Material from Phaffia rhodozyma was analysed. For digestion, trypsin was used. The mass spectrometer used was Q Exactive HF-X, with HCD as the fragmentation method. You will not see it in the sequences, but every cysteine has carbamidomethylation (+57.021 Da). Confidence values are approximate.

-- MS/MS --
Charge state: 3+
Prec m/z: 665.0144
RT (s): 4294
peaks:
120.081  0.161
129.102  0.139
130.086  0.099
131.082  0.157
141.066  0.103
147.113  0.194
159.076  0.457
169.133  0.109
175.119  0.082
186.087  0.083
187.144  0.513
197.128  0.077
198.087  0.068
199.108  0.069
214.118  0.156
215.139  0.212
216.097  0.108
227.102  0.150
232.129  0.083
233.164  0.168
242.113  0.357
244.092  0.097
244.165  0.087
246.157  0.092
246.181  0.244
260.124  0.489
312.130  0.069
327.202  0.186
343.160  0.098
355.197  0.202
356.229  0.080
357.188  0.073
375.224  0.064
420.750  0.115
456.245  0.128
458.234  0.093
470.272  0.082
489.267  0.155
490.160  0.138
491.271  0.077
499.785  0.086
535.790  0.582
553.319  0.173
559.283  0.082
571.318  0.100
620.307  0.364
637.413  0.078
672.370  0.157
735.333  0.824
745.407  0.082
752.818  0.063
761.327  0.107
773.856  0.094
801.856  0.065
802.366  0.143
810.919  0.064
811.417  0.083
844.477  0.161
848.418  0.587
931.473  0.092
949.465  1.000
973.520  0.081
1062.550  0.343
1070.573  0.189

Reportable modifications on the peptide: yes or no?
Yes, it carries a diglycine remnant of ubiquitin on K8.

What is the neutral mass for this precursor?
The m/z less the proton mass (1.00728), all multiplied by 3, is 1992.021 Da.

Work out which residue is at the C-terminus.
K (lysine).

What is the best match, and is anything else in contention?
TGTLTTNK[GG]LTIDMNEVK
Probability: 99%
Other possibilities: -

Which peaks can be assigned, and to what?
129.10  y1-H2O
130.09  y1-NH3
131.08  a2
141.07  b2-H2O
147.11  y1
159.08  b2
187.14  internal TL-CO
197.13  internal TL-H2O
198.09  internal TN-H2O
215.14  internal TL
216.10  internal TN
232.13  a3
242.11  b3-H2O
244.09  internal NE
246.18  y2
260.12  b3
343.16  internal NEV
355.20  b4-H2O
356.23  internal K[GG]L
357.19  internal NK[GG]
375.22  y3
456.25  b5-H2O
458.23  internal TNK[GG]
470.27  internal NK[GG]L
489.27  y4
490.16  internal DMNE
559.28  internal TTNK[GG]
571.32  internal TNK[GG]L
620.31  y5
735.33  y6
810.92  y13++
811.42  y13++ M+1
848.42  y7
949.47  y8
1062.55  y9
Probable second peptide in the scan: FIPEVSTEIAPK [z=2] - y2 244.17, y7 745.41, y8 844.48, y9 973.52, y10 1070.57